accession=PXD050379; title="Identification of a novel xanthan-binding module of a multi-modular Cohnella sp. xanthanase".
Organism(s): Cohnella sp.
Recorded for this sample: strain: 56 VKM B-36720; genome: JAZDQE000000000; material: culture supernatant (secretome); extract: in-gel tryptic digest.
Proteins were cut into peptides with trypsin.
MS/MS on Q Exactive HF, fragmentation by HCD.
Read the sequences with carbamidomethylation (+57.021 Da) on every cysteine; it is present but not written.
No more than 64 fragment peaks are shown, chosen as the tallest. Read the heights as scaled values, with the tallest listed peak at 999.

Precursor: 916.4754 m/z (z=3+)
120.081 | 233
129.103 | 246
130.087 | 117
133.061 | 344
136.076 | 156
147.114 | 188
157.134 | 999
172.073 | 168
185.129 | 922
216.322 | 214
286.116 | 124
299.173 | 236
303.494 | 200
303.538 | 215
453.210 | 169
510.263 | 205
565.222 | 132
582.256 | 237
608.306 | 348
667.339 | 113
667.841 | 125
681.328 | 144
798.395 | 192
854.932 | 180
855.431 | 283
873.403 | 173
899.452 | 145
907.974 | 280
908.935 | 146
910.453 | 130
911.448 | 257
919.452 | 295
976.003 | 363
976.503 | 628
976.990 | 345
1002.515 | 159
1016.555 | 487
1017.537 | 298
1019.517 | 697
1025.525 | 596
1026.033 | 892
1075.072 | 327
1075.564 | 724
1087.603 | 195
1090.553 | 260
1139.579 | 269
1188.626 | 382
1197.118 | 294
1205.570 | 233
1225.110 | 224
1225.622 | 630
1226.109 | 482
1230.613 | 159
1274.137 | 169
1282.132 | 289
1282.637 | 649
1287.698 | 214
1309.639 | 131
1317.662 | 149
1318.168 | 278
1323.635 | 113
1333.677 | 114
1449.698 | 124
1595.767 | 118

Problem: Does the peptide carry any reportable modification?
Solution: No, none.

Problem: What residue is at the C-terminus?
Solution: Lysine, written K.

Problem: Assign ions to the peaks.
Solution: 120.08 (imm F); 129.10 (y_1-18); 130.09 (y_1-17); 147.11 (y_1); 157.13 (a_2); 172.07 (NG internal); 185.13 (b_2); 286.12 (NGN internal); 299.17 (b_3); 453.21 (b_5-17); 510.26 (y_9^2+); 582.26 (b_6-17); 608.31 (y_5); 667.34 (y_12^2+); 667.84 (y_12^2+ M+1); 681.33 (b_7-17); 798.40 (y_14^2+); 854.93 (y_15^2+); 855.43 (y_15^2+ M+1); 910.45 (parent-18^3+); 919.45 (y_16^2+); 976.00 (y_17^2+); 976.50 (y_17^2+ M+1); 1019.52 (y_9); 1025.53 (y_18^2+); 1026.03 (y_18^2+ M+1); 1075.07 (y_19^2+); 1075.56 (y_19^2+ M+1); 1090.55 (y_10); 1139.58 (y_20^2+); 1205.57 (y_11); 1225.11 (y_22^2+); 1225.62 (y_22^2+ M+1); 1282.13 (y_23^2+); 1282.64 (y_23^2+ M+1); 1317.66 (y_24^2+); 1318.17 (y_24^2+ M+1); 1333.68 (y_12); 1595.77 (y_14)

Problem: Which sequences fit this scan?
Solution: LANGNEVVIELFDKDAPNTVANFEK, secure

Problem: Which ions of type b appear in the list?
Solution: b2 and b3.